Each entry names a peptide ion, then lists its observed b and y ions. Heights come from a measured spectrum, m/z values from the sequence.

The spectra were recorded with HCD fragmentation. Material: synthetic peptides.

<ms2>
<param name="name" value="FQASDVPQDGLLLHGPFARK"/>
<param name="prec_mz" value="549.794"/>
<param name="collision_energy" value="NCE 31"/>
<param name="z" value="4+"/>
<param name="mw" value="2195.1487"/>
<productMz>147.113 261.163 276.134 338.200 347.171 406.730 463.272 516.960 519.814 549.230 576.356 604.867 618.372 648.299 662.380 675.394 726.410 774.936 812.453 925.537 1038.621 1208.726</productMz>
<RelativeIntensity>17 4 55 4 19 30 15 100 20 44 5 42 25 31 85 79 42 56 48 18 4 3</RelativeIntensity>
<ann>"y1" "y4^2+" "b2" "y6^2+" "b3" "y7^2+" "y8^2+" "y14^3+" "y9^2+" "b5" "y10^2+" "y11^2+" "y5" "b6" "y12^2+" "y6" "y13^2+" "y14^2+" "y7" "y8" "y9" "y11"</ann>
</ms2>

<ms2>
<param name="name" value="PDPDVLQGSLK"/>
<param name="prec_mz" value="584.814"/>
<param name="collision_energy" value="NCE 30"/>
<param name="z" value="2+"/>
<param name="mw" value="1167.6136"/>
<productMz>147.113 213.087 260.197 347.229 404.250 425.167 478.774 524.235 532.309 536.288 637.319 645.393 744.461 859.488 956.541 1071.568</productMz>
<RelativeIntensity>4 67 2 1 10 3 85 3 12 5 1 22 20 19 100 18</RelativeIntensity>
<ann>"y1" "b2" "y2" "y3" "y4" "b4" "y9^2+" "b5" "y5" "y10^2+" "b6" "y6" "y7" "y8" "y9" "y10"</ann>
</ms2>

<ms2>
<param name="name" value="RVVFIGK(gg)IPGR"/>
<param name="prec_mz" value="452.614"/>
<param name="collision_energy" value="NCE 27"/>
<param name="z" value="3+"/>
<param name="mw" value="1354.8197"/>
<productMz>165.100 175.119 221.642 232.140 256.177 329.193 342.711 355.245 371.222 427.764 442.277 457.782 502.314 514.324 615.398 672.419 684.415 741.437 854.521 914.557 1027.641</productMz>
<RelativeIntensity>7 6 3 5 1 100 9 11 8 2 35 7 46 3 33 16 9 32 2 13 3</RelativeIntensity>
<ann>"y3^2+" "y1" "y4^2+" "y2" "b2" "y3" "y5^2+" "b3" "y6^2+" "y7^2+" "y4" "b7^2+" "b4" "b8^2+" "b5" "b6" "y5" "y6" "y7" "b7" "b8"</ann>
</ms2>